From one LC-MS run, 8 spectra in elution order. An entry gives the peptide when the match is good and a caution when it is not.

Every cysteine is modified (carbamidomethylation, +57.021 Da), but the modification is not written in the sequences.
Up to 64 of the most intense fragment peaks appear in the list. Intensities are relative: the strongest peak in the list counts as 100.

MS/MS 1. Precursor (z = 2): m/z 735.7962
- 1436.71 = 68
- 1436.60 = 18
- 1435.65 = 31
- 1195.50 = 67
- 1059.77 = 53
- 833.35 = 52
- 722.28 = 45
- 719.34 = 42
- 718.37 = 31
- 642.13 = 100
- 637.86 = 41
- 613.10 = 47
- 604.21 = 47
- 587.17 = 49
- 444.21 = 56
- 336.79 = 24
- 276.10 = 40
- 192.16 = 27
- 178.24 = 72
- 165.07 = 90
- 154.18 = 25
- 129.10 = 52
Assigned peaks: 833.35 is y7; 1195.50 is y10 +CTT; 276.10 is b2 +M[Oxidation]Q; 444.21 is y4-NH3
Likeliest peptide: M[Oxidation]QCTTNEEQEGK, probability 0.60

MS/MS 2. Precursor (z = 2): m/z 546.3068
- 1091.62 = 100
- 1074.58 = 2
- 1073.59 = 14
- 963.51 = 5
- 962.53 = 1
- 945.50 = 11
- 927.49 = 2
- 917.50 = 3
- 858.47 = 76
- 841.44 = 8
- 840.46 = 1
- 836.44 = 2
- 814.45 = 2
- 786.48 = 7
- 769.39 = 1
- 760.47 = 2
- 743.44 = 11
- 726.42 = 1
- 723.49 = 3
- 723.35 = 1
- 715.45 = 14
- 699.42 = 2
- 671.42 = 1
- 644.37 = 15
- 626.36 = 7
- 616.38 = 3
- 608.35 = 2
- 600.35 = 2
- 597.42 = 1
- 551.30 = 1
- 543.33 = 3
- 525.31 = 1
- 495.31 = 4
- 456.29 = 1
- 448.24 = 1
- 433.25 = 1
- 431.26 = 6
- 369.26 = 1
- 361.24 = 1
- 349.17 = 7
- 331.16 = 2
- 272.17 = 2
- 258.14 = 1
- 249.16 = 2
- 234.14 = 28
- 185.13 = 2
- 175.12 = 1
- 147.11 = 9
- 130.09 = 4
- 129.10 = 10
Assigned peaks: 147.11 is y1 +K; 234.14 is y2 +S; 349.17 is y3 +D; 448.24 is y4 +V; 723.35 is y7 +SST; 836.44 is y8 +I; 369.26 is b3 +RVI; 456.29 is b4 +S; 543.33 is b5 +S; 644.37 is b6 +T; 743.44 is b7 +V; 858.47 is b8 +D; 945.50 is b9 +S; 129.10 is y1-H2O; 130.09 is y1-NH3; 331.16 is y3-H2O; 525.31 is b5-H2O; 626.36 is b6-H2O; 726.42 is b7-NH3; 840.46 is b8-H2O; 841.44 is b8-NH3; 927.49 is b9-H2O; 616.38 is a6; 715.45 is a7; 917.50 is a9
Likeliest peptide: RVISSTVDSK, probability 0.99

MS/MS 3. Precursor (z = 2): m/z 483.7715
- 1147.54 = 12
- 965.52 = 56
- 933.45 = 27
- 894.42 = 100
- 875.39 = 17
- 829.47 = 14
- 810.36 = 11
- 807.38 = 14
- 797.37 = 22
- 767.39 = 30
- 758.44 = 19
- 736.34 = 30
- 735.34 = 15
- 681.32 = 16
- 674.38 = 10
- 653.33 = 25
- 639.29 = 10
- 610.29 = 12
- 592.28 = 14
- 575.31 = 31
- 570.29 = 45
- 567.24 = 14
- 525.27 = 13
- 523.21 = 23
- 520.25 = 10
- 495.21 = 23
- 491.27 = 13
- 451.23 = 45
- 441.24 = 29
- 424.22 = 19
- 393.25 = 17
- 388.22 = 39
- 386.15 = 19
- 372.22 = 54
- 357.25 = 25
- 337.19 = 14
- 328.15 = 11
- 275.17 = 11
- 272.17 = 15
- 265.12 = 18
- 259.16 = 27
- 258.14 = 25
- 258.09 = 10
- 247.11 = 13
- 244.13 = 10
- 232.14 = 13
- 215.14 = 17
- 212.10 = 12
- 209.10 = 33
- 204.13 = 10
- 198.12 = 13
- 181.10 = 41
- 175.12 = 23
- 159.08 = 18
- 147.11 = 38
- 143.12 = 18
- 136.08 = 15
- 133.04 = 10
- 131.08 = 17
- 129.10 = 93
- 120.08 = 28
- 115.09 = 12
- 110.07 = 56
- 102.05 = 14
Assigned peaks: 147.11 is y1 +K; 357.25 is y3 +PL; 758.44 is y7; 829.47 is y8 +A; 209.10 is b2 +HA; 610.29 is b6; 129.10 is y1-H2O; 592.28 is b6-H2O; 110.07 is imm H
Likeliest peptide: HAVNTSPLK, probability 0.90

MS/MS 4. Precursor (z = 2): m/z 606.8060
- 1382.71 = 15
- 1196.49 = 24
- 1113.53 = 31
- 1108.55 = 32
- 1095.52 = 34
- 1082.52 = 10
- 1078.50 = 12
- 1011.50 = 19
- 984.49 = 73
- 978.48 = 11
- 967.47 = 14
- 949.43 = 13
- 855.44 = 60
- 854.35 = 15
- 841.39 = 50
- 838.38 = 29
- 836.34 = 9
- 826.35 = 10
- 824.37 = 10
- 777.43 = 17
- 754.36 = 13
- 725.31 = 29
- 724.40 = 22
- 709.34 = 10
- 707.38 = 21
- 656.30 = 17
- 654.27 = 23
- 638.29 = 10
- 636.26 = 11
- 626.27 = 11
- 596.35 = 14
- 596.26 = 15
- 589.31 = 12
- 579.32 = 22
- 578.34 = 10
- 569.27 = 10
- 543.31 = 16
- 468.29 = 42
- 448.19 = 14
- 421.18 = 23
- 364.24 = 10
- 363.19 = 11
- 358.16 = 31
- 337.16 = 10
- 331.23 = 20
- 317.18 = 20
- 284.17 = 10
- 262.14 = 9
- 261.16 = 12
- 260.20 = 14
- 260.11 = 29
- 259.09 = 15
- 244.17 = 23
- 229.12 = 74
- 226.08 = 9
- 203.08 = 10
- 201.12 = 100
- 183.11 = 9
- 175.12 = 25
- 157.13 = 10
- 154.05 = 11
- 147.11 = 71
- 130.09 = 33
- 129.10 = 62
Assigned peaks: 147.11 is y1 +K; 260.20 is y2 +I; 331.23 is y3 +A; 468.29 is y4 +H; 596.35 is y5 +Q; 724.40 is y6 +Q; 855.44 is y7 +M; 984.49 is y8 +E; 1113.53 is y9 +E; 229.12 is b2 +VE; 358.16 is b3 +E; 129.10 is y1-H2O; 130.09 is y1-NH3; 579.32 is y5-NH3; 707.38 is y6-NH3; 967.47 is y8-NH3; 1095.52 is y9-H2O; 201.12 is a2; 259.09 is internal EE; 260.11 is internal MQ; 337.16 is internal QHA
Likeliest peptide: VEEMQQHAIK, probability 0.99

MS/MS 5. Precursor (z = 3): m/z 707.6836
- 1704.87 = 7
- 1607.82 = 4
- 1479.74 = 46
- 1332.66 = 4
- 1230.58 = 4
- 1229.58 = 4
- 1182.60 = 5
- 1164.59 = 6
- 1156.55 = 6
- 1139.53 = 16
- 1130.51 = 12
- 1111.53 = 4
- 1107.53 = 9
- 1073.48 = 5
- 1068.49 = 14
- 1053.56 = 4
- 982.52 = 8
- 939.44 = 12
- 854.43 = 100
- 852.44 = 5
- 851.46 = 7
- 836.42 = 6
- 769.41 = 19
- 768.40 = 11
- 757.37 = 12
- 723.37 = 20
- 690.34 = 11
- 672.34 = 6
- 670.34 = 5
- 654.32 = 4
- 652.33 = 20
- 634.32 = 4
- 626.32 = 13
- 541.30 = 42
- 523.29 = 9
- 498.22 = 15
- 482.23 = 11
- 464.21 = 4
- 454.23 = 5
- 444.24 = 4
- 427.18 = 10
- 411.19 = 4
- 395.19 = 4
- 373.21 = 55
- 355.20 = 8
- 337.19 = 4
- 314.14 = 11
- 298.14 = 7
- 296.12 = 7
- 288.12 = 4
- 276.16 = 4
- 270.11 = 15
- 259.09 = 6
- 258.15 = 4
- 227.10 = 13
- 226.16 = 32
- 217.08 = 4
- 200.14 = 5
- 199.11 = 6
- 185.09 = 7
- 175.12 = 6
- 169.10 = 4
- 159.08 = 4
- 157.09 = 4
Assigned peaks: 276.16 is y2 +EK; 373.21 is y3 +P; 444.24 is y4 +A; 541.30 is y5 +P; 670.34 is y6 +E; 757.37 is y7 +S; 854.43 is y8 +P; 982.52 is y9 +K; 1053.56 is y10 +A; 1182.60 is y11 +E; 1479.74 is y14 +PAE; 1607.82 is y15 +K; 1704.87 is y16 +P; 159.08 is b2 +AS; 288.12 is b3 +E; 939.44 is b9; 1068.49 is b10 +E; 1139.53 is b11 +A; 634.32 is b12++ +K; 258.15 is y2-H2O; 355.20 is y3-H2O; 523.29 is y5-H2O; 652.33 is y6-H2O; 836.42 is y8-H2O; 1164.59 is y11-H2O; 270.11 is b3-H2O; 1111.53 is a11; 169.10 is internal PA; 185.09 is internal PS; 199.11 is internal EP-CO; 200.14 is internal AK; 217.08 is internal SE; 226.16 is internal PK; 227.10 is internal EP; 259.09 is internal EE; 296.12 is internal PSE-H2O; 298.14 is internal PAE; 314.14 is internal PSE; 395.19 is internal EPAP; 411.19 is internal PSEP; 427.18 is internal PAEE; 482.23 is internal PSEPA; 498.22 is internal PAEEA; 626.32 is internal PAEEAK
Likeliest peptide: ASEEPKPAEEAKPSEPAPEK, probability 0.99

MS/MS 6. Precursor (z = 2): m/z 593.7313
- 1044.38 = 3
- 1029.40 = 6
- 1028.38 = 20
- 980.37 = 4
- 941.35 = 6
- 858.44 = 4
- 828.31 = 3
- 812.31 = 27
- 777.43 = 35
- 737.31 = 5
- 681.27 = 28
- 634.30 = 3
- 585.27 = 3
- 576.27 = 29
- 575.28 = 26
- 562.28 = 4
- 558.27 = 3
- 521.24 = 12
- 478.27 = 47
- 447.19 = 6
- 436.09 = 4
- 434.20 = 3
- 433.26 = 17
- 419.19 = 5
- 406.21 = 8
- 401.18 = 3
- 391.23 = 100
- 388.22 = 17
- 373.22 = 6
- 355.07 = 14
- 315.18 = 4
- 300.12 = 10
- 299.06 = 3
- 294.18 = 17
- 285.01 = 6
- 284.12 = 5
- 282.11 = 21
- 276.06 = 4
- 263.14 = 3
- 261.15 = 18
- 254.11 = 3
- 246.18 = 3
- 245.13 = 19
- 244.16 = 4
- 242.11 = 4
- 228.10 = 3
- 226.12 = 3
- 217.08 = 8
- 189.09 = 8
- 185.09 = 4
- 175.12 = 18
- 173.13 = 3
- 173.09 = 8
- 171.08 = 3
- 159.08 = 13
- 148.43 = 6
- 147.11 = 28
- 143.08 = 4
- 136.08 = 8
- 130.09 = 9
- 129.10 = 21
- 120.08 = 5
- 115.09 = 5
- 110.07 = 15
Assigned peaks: 147.11 is y1 +K; 246.18 is y2 +V; 406.21 is y3 +C; 521.24 is y4 +D; 681.27 is y5 +C; 828.31 is y6 +M[Oxidation]; 1044.38 is y8 +SE; 143.08 is b2 +AA; 129.10 is y1-H2O; 130.09 is y1-NH3; 115.09 is a2
Likeliest peptide: AASEM[Oxidation]CDCVK, probability 0.90

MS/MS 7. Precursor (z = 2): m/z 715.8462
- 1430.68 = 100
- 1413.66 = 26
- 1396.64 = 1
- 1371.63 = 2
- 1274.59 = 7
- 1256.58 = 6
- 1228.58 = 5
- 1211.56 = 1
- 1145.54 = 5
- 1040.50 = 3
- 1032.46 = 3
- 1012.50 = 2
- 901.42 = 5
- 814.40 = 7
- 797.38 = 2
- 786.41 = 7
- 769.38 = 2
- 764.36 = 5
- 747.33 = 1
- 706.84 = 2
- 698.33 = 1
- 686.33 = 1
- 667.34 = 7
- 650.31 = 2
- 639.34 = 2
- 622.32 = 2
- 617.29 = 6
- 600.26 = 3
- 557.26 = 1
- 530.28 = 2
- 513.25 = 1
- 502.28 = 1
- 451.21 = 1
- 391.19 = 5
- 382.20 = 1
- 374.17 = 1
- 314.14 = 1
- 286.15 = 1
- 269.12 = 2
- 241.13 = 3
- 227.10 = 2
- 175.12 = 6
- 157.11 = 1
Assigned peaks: 175.12 is y1 +R; 391.19 is y3 +SE; 617.29 is y5 +PE; 764.36 is y6 +F; 901.42 is y7 +H; 451.21 is y7++; 1032.46 is y8 +M; 1145.54 is y9 +L; 1274.59 is y10 +E; 286.15 is b2 +RE; 530.28 is b4 +LM; 667.34 is b5 +H; 814.40 is b6 +F; 1040.50 is b8 +PE; 1256.58 is b10 +SE; 157.11 is y1-H2O; 374.17 is y3-NH3; 600.26 is y5-NH3; 747.33 is y6-NH3; 269.12 is b2-NH3; 513.25 is b4-NH3; 650.31 is b5-NH3; 797.38 is b6-NH3; 502.28 is a4; 639.34 is a5; 786.41 is a6; 1012.50 is a8; 1228.58 is a10; 706.84 is precursor-H2O++; 1430.68 is precursor; 314.14 is internal PES
Likeliest peptide: RELMHFPESER, probability 0.99

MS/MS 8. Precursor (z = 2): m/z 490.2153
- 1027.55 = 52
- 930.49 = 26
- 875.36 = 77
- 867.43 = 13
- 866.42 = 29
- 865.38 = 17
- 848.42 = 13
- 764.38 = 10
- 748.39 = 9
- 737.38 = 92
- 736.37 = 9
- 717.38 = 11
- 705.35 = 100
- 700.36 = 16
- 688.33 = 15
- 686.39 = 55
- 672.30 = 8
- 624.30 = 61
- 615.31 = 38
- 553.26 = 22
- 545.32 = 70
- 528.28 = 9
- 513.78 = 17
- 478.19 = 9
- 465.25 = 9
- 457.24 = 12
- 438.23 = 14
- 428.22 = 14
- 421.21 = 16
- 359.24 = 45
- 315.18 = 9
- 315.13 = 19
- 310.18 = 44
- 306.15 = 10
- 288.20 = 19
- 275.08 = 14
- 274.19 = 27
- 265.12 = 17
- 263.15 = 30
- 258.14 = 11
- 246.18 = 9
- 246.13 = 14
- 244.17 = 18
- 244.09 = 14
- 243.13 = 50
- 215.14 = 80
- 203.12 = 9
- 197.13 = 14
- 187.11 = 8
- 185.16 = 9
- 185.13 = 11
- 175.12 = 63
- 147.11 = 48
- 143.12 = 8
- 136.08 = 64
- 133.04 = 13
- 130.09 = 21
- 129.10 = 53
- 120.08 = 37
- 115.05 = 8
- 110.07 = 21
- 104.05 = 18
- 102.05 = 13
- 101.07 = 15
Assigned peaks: 175.12 is y1 +R; 288.20 is y2 +I; 359.24 is y3 +A; 545.32 is y4 +W; 705.35 is y5 +C; 865.38 is y6 +C; 275.08 is b2 +NC; 688.33 is y5-NH3; 133.04 is imm C(cam)
Likeliest peptide: NCCWAIR, probability 0.99

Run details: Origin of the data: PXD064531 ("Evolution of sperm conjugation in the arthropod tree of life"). For digestion, trypsin was used. Measured on Orbitrap Fusion Lumos.